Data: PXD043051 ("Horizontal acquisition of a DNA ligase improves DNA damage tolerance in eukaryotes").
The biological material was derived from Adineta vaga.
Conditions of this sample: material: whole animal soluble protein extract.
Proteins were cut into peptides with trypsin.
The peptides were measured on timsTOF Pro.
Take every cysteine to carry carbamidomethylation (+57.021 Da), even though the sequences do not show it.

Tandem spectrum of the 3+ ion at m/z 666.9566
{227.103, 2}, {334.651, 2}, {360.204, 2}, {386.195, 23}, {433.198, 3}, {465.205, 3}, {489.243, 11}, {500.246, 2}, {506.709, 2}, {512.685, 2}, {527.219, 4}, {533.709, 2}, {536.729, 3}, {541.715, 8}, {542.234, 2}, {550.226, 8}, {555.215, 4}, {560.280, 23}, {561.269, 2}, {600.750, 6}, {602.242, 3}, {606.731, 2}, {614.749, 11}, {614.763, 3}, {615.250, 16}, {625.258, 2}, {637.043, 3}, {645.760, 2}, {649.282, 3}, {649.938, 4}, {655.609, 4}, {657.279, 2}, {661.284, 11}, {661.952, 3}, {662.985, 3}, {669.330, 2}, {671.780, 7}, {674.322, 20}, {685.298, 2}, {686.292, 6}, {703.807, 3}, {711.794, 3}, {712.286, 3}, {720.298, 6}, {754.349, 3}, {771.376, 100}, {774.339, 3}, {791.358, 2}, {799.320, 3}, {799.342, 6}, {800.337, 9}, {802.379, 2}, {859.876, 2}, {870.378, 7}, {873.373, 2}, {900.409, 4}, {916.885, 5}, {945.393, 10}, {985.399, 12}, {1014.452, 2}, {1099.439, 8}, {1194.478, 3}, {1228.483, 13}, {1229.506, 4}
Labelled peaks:
internal Q[Deamidated]P	227.103
b5^2	334.651
y3	360.204
y7^2	386.195
a4	527.219
b9-NH3^2	541.715
b9^2	550.226
b4	555.215
b10^2	614.749
b10^2 M+1	615.250
y12-H2O^2	657.279
p-NH3^3	661.284
y6	674.322
b12-H2O^2	711.794
b12-NH3^2	712.286
y7-NH3	754.349
y7	771.376
y14^2	791.358
b6	799.342
b7	870.378
y8	900.409
b8	985.399
y9	1014.452
b9	1099.439
b10	1228.483
Suggested sequence: WACHIMADNQ[Deamidated]PDAQGQR
Confidence: high, 99%
Also possible: none
Modified residues: deamidation on Q10
Molecular formula: C82H123N27O28S2
Calculated mass: 1997.8472 Da
Share of listed intensity explained: 63%
Backbone bonds with an ion: 10 of 16
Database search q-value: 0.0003
Protein match: Uncharacterized protein (EDS130_LOCUS10809, A0A814AYP4)
Location: 170-186
Measured neutral mass: 1997.848 Da
Residues the ladder does not order: W1-C3, D12-Q14, G15-R17